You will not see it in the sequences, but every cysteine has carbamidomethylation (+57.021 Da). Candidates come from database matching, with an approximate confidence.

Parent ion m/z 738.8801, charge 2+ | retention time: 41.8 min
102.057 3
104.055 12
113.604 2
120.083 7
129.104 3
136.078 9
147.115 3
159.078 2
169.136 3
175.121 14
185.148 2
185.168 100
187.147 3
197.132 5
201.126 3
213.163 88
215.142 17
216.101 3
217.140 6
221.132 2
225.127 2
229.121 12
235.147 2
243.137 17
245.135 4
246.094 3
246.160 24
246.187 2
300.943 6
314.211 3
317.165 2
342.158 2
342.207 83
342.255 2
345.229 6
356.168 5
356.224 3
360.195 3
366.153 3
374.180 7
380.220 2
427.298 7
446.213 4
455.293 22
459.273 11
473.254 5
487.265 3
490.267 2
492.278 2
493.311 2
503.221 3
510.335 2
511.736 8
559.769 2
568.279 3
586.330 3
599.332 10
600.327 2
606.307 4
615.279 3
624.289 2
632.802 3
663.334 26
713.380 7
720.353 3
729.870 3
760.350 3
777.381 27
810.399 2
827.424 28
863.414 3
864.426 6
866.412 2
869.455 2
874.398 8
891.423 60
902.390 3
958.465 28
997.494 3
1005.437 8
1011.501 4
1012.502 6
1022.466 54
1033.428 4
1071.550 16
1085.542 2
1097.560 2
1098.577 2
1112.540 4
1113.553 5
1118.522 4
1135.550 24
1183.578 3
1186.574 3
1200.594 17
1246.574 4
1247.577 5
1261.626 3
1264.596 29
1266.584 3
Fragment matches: 175.121 [y1 +R] | 246.160 [y2 +A] | 345.229 [y3 +V] | 459.273 [y4 +N] | 606.307 [y5 +M[Oxidation]] | 663.334 [y6 +G] | 777.381 [y7 +N] | 891.423 [y8 +N] | 446.213 [y8^2] | 1022.466 [y9 +M] | 511.736 [y9^2] | 1135.550 [y10 +L] | 568.279 [y10^2] | 1264.596 [y11 +E] | 632.802 [y11^2] | 213.163 [b2 +LV] | 342.207 [b3 +E] | 455.293 [b4 +L] | 586.330 [b5 +M] | 599.332 [y6-64] | 713.380 [y7-64] | 760.350 [y7-17] | 827.424 [y8-64] | 874.398 [y8-17] | 958.465 [y9-64] | 1005.437 [y9-17] | 503.221 [y9-17^2] | 1071.550 [y10-64] | 1118.522 [y10-17] | 559.769 [y10-17^2] | 1200.594 [y11-64] | 1246.574 [y11-18] | 1247.577 [y11-17] | 624.289 [y11-17^2] | 185.168 [a2] | 314.211 [a3] | 427.298 [a4] | 729.870 [p-18^2] | 201.126 [internal VE-28] | 215.142 [internal EL-28] | 217.140 [internal LM-28] | 225.127 [internal EL-18] | 229.121 [internal VE] | 243.137 [internal EL] | 245.135 [internal LM] | 246.094 [internal MN] | 356.168 [internal ELM-18] | 374.180 [internal ELM] | 102.057 [immonium E] | 104.055 [immonium M]
Call: LVELMNNGM[Oxidation]NVAR, near certain, 99%
Mods: oxidation on M9; Calculated mass: 1475.7225 Da; Share of listed intensity explained: 84%; Bonds covered: 11 of 12; From protein: Pyruvate kinase (pyk, A0A1D2LXA8); Protein's organism: Brochothrix thermosphacta; Measured neutral mass: 1475.746 Da; Residues the ladder does not order: L1-V2

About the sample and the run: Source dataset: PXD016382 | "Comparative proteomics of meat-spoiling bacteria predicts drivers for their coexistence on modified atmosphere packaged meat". Recorded for this sample: material: bacterial cells; medium: meat simulation medium; time: exponential growth phase. The proteins were cleaved with trypsin. The spectra come from Q Exactive HF-X, and fragmentation was by HCD.